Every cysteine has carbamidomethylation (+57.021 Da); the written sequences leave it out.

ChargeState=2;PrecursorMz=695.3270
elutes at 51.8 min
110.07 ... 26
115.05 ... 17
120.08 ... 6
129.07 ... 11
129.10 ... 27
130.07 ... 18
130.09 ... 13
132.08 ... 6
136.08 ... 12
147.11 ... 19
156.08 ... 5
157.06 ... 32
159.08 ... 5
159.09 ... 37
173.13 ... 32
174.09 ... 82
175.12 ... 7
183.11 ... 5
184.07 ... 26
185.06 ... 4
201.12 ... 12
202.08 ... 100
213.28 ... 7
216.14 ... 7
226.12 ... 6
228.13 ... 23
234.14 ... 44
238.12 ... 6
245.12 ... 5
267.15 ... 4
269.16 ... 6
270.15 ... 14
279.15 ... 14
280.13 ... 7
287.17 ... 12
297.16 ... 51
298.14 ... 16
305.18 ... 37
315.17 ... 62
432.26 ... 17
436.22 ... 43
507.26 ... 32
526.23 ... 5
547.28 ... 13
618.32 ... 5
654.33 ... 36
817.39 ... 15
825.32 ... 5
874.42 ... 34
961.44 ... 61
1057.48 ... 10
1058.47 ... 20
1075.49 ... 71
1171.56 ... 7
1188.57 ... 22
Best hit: NSLNSGYFAMASK - 0.99
Elemental formula: C60H92N16O20S
Calculated monoisotopic mass: 1388.6395 Da
Precursor error: -0.0 ppm
Intensity explained: 78%
Measured neutral mass: 1388.639 Da
Marked peaks:
  120.08 imm. F
  129.10 y1-H2O
  130.09 y1-NH3
  136.08 imm. Y
  147.11 y1
  159.08 AS internal
  173.13 SL-CO internal
  174.09 a2
  183.11 SL-H2O internal
  184.07 b2-H2O
  185.06 b2-NH3
  201.12 SL internal
  202.08 b2
  216.14 y2-H2O
  228.13 LN internal
  234.14 y2
  287.17 a3
  297.16 b3-H2O
  298.14 b3-NH3
  305.18 y3
  315.17 b3
  436.22 y4
  507.26 y5
  654.33 y6
  817.39 y7
  874.42 y8
  961.44 y9
  1057.48 y10-H2O
  1058.47 y10-NH3
  1075.49 y10
  1171.56 y11-NH3
  1188.57 y11

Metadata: Origin (species): Microbacterium sp. Experimental condition: strain: HG3. Proteolysis: trypsin. Analysis was carried out on Q Exactive HF.